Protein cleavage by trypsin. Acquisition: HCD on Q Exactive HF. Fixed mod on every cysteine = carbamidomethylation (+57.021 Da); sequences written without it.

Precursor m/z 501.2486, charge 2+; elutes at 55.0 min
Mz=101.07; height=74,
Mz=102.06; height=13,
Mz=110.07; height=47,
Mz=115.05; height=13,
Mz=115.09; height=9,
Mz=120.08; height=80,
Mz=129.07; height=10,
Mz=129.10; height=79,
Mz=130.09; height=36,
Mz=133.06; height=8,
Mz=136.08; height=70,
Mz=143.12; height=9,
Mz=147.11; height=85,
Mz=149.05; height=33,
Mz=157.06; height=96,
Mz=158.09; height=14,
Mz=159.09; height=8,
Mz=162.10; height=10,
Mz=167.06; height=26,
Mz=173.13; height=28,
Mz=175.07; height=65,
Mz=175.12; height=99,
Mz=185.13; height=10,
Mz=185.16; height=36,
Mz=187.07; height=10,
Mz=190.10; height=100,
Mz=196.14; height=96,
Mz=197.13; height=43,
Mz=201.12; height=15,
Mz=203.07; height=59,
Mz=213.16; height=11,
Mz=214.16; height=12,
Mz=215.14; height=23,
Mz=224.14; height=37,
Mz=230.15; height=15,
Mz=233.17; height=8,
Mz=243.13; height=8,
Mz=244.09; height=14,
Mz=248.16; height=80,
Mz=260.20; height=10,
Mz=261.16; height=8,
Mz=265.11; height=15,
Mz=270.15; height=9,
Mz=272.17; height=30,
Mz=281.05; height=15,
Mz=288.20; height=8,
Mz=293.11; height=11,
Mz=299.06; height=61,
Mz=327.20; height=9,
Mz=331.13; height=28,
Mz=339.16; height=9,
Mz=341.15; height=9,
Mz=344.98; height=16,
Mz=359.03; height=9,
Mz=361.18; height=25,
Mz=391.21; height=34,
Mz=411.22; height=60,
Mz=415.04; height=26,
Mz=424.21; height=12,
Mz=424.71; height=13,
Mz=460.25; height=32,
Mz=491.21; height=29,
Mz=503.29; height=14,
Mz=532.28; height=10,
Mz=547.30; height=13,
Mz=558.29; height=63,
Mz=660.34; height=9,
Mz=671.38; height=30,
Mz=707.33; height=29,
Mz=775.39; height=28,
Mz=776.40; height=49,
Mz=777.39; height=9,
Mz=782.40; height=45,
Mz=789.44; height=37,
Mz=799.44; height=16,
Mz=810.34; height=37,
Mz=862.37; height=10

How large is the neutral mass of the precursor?
The neutral mass is 1000.483 Da, from (m/z − 1.00728) × 2.

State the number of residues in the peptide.
The peptide is 8 residues long.

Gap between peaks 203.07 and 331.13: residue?
The interval measures 128.06 and matches glutamine (Q), residue mass 128.06.

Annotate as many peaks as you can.
y1	147.11
y2	248.16
y3	411.22
y4	558.29
y5	671.38
y6	799.44
b2	203.07
b3	331.13
y1-H2O	129.10
y1-NH3	130.09
y2-H2O	230.15
y6-NH3	782.40
y6-H2O++	391.21
a2	175.07
Q immonium	101.07
F immonium	120.08
Y immonium	136.08

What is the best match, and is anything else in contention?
{"SDQLFYTK": "near certain"}

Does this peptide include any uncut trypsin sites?
No, none.

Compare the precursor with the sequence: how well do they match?
With a calculated m/z of 501.2506, the error comes to -3.9 ppm.